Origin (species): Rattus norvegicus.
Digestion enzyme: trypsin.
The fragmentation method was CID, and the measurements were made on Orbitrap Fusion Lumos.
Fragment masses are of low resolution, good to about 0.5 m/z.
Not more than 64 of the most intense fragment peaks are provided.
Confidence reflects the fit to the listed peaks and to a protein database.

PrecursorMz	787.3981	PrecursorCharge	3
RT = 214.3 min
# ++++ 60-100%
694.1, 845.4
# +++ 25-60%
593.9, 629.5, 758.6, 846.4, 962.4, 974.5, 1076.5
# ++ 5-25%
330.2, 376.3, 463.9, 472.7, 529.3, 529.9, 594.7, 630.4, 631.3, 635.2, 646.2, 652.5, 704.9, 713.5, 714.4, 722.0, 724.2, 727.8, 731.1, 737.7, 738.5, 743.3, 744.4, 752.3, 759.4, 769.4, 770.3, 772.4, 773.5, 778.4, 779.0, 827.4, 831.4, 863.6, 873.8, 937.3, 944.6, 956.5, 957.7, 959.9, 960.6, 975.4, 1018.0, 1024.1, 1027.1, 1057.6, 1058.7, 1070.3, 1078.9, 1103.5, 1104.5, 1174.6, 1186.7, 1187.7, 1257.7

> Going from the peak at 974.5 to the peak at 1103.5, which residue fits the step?
Measured gap 129.0 versus residue mass 129.0: a match to glutamate (E).

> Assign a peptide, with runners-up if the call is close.
(+229.16)-QAMALSLLEAEEPLDEDTR - 99%

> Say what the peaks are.
330.2 a1
472.7 b7^2
529.3 b8^2
593.9 b9^2
629.5 b10^2
631.3 b4
635.2 y5
652.5 y11^2
694.1 b11^2
744.4 b5
758.6 b12^2
827.4 y7-H2O
831.4 b6
845.4 y7
846.4 y7 iso1
863.6 b14^2
944.6 b7
956.5 y8-H2O
974.5 y8
975.4 y8 iso1
1057.6 b8
1058.7 b8 iso1
1103.5 y9
1104.5 y9 iso1
1174.6 y10
1186.7 b9
1187.7 b9 iso1
1257.7 b10

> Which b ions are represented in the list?
b4, b5, b6, b7, b8, b9, b10, b11, b12 and b14.

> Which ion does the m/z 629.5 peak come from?
Peak at m/z 629.5, assigned b10^2: the first 10 residues (QAMALSLLEA), charge 2+.

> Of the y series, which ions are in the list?
y5, y7, y8, y9, y10 and y11.

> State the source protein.
Poly [ADP-ribose] polymerase (Parp10, A0A8I6AH37), residues 652 to 670.